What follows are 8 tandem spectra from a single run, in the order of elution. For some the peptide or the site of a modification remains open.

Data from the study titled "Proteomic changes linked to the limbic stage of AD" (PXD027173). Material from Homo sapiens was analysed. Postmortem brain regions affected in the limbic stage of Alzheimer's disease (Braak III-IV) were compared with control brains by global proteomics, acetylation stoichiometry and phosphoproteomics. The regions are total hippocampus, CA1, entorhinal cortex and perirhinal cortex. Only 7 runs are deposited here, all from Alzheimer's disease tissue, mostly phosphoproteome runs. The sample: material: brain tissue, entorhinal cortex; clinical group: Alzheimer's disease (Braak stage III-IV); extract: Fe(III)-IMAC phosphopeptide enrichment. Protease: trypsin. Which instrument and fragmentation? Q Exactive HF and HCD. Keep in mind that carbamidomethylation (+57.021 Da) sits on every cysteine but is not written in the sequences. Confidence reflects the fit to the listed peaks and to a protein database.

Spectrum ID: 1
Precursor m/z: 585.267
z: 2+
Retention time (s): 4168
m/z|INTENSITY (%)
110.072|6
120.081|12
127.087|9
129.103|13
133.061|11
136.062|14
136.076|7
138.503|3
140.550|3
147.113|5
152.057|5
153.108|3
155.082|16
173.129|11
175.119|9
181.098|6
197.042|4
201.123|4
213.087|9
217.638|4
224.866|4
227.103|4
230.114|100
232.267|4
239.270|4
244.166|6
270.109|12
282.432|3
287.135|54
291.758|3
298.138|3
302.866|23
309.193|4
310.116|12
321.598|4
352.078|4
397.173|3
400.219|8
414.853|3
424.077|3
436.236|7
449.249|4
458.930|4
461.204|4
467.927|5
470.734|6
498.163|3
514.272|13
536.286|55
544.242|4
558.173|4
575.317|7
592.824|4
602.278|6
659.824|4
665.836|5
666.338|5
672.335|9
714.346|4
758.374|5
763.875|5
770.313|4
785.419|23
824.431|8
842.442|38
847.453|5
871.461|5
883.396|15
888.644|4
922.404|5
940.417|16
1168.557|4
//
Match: KT(+79.97)PESFLGPN
Probability correct: 95%
Could also be: KTPES(+79.97)FLGPN - 5%
Mods: phosphorylation on T2; Termini: one end was not made by the enzyme; Residues whose order the peaks leave open: K1-T2, P3-F6
Ion assignments for the first candidate: 133.061 (y1), 230.114 (y2), 287.135 (y3), 400.219 (y4), 310.116 (b2), 770.313 (b6), 883.396 (b7), 940.417 (b8), 213.087 (y2-NH3), 270.109 (y3-NH3), 309.193 (b3-H3PO4), 672.335 (b6-H3PO4), 785.419 (b7-H3PO4), 842.442 (b8-H3PO4), 922.404 (b8-H2O), 127.087 (internal GP-CO), 155.082 (internal GP), 227.103 (internal PE), 461.204 (internal PESF), 120.081 (imm F)

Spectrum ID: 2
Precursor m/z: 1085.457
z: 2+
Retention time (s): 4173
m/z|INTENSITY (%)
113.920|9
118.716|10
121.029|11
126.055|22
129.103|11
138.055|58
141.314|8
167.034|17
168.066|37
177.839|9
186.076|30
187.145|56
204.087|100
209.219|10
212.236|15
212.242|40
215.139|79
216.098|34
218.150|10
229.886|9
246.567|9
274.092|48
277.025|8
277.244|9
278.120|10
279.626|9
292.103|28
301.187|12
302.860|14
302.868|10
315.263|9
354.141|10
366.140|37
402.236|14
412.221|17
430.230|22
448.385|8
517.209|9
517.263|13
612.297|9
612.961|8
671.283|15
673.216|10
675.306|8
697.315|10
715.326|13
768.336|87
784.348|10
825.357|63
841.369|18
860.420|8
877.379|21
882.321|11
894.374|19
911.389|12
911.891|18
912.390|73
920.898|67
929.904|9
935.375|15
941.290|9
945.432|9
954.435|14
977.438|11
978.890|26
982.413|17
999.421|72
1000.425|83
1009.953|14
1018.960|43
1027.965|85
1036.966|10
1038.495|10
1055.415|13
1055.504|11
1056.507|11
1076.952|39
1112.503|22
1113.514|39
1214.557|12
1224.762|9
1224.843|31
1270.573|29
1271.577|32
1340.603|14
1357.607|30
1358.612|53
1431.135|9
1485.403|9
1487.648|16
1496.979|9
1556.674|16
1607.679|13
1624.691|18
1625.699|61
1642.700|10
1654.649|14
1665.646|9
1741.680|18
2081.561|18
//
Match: TLSQSS(+79.97)ESGTLSSGPPGHTME
Probability correct: 90%
Mods: phosphorylation on S6; Termini: one end was not made by the enzyme; Residues whose order the peaks leave open: T1-L2, S3-Q4, S6-E7, G9-T10, P16-G17, H18-E21
Ion assignments: 517.209 (y4), 671.283 (y6), 768.336 (y7), 825.357 (y8), 912.390 (y9), 999.421 (y10), 1112.503 (y11), 1270.573 (y13), 1357.607 (y14), 215.139 (b2), 430.230 (b4), 517.263 (b5), 894.374 (y9-H2O), 1642.700 (y17-H3PO4), 412.221 (b4-H2O), 715.326 (b7-H3PO4), 882.321 (b8-H2O), 187.145 (a2), 402.236 (a4), 1076.952 (p-NH3²⁺), 1000.425 (y10 isotope), 1271.577 (y13 isotope)

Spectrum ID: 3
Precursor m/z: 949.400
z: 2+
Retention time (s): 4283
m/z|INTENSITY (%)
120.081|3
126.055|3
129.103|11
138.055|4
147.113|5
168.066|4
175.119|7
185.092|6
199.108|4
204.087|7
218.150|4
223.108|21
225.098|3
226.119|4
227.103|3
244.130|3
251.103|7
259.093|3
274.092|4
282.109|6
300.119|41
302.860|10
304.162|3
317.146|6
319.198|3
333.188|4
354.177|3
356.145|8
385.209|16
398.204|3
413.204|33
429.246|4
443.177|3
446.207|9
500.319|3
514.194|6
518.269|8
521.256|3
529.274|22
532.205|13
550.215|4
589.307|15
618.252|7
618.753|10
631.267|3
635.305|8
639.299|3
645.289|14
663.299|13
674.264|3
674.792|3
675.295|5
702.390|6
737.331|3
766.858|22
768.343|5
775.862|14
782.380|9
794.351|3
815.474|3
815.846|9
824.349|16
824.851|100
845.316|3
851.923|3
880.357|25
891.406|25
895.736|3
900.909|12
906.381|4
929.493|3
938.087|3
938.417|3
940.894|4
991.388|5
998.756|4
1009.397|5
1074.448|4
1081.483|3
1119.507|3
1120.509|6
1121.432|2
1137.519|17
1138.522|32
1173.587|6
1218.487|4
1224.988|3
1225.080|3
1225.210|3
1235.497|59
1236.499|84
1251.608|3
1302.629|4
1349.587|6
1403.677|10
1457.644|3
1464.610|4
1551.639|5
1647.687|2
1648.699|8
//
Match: SYPSDLPEEPSS(+79.97)PQER
Probability correct: 75%
Could also be: SYPSDLPEEPS(+79.97)SPQER - 20%
Ion assignments for the first candidate: 175.119 (y1), 304.162 (y2), 529.274 (y4), 880.357 (y7), 1009.397 (y8), 1235.497 (y10), 618.252 (y10²⁺), 674.792 (y11²⁺), 1647.687 (y14), 824.349 (y14²⁺), 251.103 (b2), 550.215 (b5), 663.299 (b6), 782.380 (y7-H3PO4), 991.388 (y8-H2O), 1137.519 (y10-H3PO4), 532.205 (b5-H2O), 645.289 (b6-H2O), 223.108 (a2), 635.305 (a6), 282.109 (internal PSD-H2O), 300.119 (internal PSD), 356.145 (internal PEE), 413.204 (internal PSDL), 443.177 (internal EEPS), 639.299 (internal PSDLPE), 618.753 (y10²⁺ isotope), 675.295 (y11²⁺ isotope), 1236.499 (y10 isotope)

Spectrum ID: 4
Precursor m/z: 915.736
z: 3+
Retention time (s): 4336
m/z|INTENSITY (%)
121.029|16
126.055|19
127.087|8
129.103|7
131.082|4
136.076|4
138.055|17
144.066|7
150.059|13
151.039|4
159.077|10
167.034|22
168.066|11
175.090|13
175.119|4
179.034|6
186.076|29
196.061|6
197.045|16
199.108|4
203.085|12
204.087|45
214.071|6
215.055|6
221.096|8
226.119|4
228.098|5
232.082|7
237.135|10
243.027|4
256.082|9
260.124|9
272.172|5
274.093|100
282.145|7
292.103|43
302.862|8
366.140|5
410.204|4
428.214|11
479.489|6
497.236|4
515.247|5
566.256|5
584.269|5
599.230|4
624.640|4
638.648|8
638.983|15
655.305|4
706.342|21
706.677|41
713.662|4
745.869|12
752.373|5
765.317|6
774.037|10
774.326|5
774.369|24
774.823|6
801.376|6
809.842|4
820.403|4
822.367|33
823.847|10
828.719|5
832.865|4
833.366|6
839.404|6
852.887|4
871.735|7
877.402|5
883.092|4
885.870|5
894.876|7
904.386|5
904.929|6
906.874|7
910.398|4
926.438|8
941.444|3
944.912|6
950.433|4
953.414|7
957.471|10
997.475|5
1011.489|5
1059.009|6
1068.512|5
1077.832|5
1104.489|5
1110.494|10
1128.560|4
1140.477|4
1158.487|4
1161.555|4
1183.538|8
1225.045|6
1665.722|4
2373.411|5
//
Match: SATPATDGRATPATEEST(+79.97)VPTTQSSAM
Probability correct: 30%
Could also be: SATPATDGRATPATEES(+79.97)TVPTTQSSAM - 30%; SATPATDGRAT(+79.97)PATEESTVPTTQSSAM - 15%; SATPATDGRATPAT(+79.97)EESTVPTTQSSAM - 10%
Ion assignments for the first candidate: 150.059 (y1), 221.096 (y2), 822.367 (y8), 159.077 (b2), 260.124 (b3), 428.214 (b5), 515.247 (b11²⁺), 203.085 (y2-H2O), 410.204 (b5-H2O), 839.404 (b9-H2O), 1011.489 (b11-H2O), 953.414 (b19-H2O²⁺), 131.082 (a2)

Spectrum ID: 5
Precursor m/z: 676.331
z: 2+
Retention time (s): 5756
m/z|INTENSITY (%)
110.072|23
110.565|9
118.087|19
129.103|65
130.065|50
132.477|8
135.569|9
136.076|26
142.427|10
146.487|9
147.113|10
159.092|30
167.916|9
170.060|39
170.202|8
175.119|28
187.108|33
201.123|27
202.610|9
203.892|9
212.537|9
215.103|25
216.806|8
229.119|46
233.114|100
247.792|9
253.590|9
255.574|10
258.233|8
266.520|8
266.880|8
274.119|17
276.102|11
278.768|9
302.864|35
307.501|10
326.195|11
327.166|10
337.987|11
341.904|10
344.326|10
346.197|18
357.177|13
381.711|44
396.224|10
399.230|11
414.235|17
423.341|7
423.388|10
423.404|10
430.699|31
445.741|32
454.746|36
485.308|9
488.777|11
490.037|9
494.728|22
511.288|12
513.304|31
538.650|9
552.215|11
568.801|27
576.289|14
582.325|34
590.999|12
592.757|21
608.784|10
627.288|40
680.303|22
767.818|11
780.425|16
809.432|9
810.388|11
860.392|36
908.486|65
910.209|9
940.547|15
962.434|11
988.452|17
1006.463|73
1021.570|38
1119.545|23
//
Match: KLGDVS(+79.97)PTQIDV
Probability correct: 99%
Mods: phosphorylation on S6; Termini: one end was not made by the enzyme; Residues whose order the peaks leave open: K1-D4, P7-Q9
Ion assignments: 118.087 (y1), 233.114 (y2), 346.197 (y3), 414.235 (b4), 513.304 (b5), 680.303 (b6), 1006.463 (b9), 1119.545 (b10), 215.103 (y2-H2O), 396.224 (b4-H2O), 582.325 (b6-H3PO4), 780.425 (b8-H3PO4), 860.392 (b8-H2O), 430.699 (b8-H2O²⁺), 908.486 (b9-H3PO4), 988.452 (b9-H2O), 454.746 (b9-H3PO4²⁺), 494.728 (b9-H2O²⁺), 1021.570 (b10-H3PO4), 511.288 (b10-H3PO4²⁺), 568.801 (b11-H3PO4²⁺), 608.784 (b11-H2O²⁺), 485.308 (a5), 201.123 (internal ID-CO), 229.119 (internal ID), 327.166 (internal PTQ), 357.177 (internal QID)

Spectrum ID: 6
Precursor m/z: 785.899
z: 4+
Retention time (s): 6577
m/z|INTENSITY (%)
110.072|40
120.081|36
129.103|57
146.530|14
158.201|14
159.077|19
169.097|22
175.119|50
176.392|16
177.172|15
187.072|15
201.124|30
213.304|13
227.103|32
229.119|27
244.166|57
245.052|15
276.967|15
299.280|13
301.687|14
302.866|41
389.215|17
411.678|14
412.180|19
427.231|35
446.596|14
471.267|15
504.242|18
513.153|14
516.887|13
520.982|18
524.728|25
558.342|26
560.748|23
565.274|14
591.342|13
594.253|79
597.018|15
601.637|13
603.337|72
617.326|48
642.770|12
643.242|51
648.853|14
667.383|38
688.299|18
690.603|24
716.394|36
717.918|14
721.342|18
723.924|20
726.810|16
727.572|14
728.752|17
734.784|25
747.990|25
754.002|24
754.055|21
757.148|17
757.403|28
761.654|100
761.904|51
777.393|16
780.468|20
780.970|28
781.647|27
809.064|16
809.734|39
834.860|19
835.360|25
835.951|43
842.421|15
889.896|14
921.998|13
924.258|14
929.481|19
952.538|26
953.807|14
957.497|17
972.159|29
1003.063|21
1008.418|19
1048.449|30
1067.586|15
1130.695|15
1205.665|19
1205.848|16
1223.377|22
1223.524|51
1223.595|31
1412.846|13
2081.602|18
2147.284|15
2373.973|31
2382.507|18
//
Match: VEDNRS(+79.97)QVETDDLILKPGVVHVIDVDR
Probability correct: 98%
Mods: phosphorylation on S6; Termini: one end was not made by the enzyme; Residues whose order the peaks leave open: V1-E2, D3-V8, E9-D12, P17-V20, V25-D26
Ion assignments: 175.119 (y1), 389.215 (y3), 504.242 (y4), 617.326 (y5), 716.394 (y6), 427.231 (y7²⁺), 1205.665 (y11), 603.337 (y11²⁺), 667.383 (y12²⁺), 723.924 (y13²⁺), 780.468 (y14²⁺), 558.342 (y15³⁺), 229.119 (b2), 1008.418 (b8), 734.784 (b12²⁺), 809.064 (b21³⁺), 201.124 (a2), 781.647 (p-NH3⁴⁺), 110.072 (imm H), 780.970 (y14²⁺ isotope)

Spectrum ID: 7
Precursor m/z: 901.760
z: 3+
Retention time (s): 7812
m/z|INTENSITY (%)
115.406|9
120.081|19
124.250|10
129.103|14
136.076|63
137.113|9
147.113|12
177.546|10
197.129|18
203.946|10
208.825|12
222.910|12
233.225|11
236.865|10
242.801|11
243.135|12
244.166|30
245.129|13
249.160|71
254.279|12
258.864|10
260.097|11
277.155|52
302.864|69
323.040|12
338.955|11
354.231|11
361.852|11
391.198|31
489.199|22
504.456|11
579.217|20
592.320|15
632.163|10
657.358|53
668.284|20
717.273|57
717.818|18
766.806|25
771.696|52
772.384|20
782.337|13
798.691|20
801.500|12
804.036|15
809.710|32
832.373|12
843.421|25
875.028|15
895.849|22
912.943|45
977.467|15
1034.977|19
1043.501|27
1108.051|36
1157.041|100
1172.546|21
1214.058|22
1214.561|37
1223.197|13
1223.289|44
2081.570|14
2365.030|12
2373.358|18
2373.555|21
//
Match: YLNPFDEPEAFVTIKDS(+79.97)PPQSTK
Probability correct: 80%
Could also be: YLNPFDEPEAFVT(+79.97)IKDSPPQSTK - 10%
Ion assignments for the first candidate: 147.113 (y1), 657.358 (y6), 912.943 (y16²⁺), 977.467 (y17²⁺), 1034.977 (y18²⁺), 1157.041 (y20²⁺), 771.696 (y20³⁺), 1214.058 (y21²⁺), 809.710 (y21³⁺), 277.155 (b2), 391.198 (b3), 129.103 (y1-H2O), 592.320 (y11-H3PO4²⁺), 1108.051 (y20-H3PO4²⁺), 249.160 (a2), 489.199 (internal PFDE), 120.081 (imm F), 136.076 (imm Y), 1214.561 (y21²⁺ isotope)

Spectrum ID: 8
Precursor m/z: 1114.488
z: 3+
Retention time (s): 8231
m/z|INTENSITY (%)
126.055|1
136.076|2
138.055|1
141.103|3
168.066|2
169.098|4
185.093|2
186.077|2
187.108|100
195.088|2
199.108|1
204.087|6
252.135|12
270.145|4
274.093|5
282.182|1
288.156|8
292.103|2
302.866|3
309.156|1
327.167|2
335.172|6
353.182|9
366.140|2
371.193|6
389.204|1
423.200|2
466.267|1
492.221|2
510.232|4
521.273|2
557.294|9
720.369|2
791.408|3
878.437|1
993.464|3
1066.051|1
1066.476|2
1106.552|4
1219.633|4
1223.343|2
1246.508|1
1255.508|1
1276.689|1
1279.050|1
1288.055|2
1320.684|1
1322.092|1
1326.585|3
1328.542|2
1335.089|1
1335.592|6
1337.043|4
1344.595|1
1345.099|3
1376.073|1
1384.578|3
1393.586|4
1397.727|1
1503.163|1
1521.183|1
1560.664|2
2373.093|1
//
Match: GHDLSPLASDILTNTSGS(+79.97)MDEGDDYLPATTPA
Probability correct: 35%
Could also be: GHDLSPLASDILTNTS(+79.97)GSMDEGDDYLPATTPA - 30%; GHDLSPLASDILTNT(+79.97)SGSMDEGDDYLPATTPA - 20%
Ion assignments for the first candidate: 187.108 (y2), 288.156 (y3), 389.204 (y4), 557.294 (y6), 195.088 (b2), 423.200 (b4), 510.232 (b5), 720.369 (b7), 791.408 (b8), 878.437 (b9), 993.464 (b10), 1106.552 (b11), 1219.633 (b12), 1320.684 (b13), 169.098 (y2-H2O), 270.145 (y3-H2O), 371.193 (y4-H2O), 292.103 (b3-H2O), 492.221 (b5-H2O), 1384.578 (b26-NH3²⁺), 185.093 (internal SP), 199.108 (internal TP), 282.182 (internal PLA), 136.076 (imm Y)